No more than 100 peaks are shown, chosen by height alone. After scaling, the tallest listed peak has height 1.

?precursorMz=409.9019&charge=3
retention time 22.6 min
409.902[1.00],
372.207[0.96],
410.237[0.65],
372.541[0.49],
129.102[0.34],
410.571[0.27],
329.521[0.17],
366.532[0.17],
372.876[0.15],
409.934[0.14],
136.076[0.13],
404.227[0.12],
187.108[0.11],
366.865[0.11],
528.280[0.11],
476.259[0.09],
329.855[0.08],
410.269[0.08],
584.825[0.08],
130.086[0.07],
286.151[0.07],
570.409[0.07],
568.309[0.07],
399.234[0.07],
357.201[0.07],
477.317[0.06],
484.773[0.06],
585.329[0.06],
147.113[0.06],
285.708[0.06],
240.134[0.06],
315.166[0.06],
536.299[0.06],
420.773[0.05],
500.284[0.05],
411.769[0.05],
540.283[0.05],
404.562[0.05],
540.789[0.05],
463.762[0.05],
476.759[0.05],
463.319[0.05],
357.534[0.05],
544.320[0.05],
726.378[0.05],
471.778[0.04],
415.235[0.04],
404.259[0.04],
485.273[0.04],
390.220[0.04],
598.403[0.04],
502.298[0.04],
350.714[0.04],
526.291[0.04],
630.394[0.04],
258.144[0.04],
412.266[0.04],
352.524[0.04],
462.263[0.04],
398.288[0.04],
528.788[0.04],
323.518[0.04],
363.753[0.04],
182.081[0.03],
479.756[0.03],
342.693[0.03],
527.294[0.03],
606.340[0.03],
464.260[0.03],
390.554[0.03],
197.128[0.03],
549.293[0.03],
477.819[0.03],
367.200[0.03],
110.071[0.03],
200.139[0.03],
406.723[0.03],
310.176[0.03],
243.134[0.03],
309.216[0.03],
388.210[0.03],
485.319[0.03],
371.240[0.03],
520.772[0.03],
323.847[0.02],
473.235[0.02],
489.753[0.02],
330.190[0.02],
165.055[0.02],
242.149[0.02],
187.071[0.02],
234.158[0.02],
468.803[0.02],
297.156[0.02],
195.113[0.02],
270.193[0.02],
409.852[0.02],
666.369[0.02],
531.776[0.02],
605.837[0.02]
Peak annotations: 242.149: y2-H2O, 243.134: y2-NH3, 286.151: b2, 342.693: b5++, 350.714: y5++, 371.240: a3, 399.234: b3, 404.227: precursor-NH3+++, 404.562: precursor-NH3+++ isotope, 406.723: b6++, 409.902: precursor+++, 410.237: precursor+++ isotope, 410.571: precursor+++ 2nd isotope, 415.235: y6++, 471.778: y7++, 476.259: b7-NH3++, 476.759: b7-NH3++ isotope, 484.773: b7++, 485.273: b7++ isotope, 500.284: a4, 528.280: b4, 536.299: y8++, 540.283: b8-NH3++, 540.789: b8-NH3++ isotope, 544.320: y4, 666.369: b5-H2O
Best match: RELERQRQL, probability 0.99
PTMs: none
Molecular formula: C50H90N20O16
Monoisotopic mass: 1226.6844 Da
Precursor error: -0.4 ppm
Share of listed intensity explained: 37%
Bond coverage: 7 of 8
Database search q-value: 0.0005
Protein: Intersectin-1 (ITSN1, Q15811)
Likely interfering peptide: RLKSIKNIQK, charge 3, m/z 409.93; its peaks: 147.113: y1, 270.193: b2, 398.288: b3, 485.319: b4, 502.298: y4, 598.403: b5, 630.394: y5

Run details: This sample is of Homo sapiens origin. The sample: extract: HLA-I bound peptides (immunoprecipitation). Protease digestion: not performed. Setup: Orbitrap Fusion Lumos, HCD.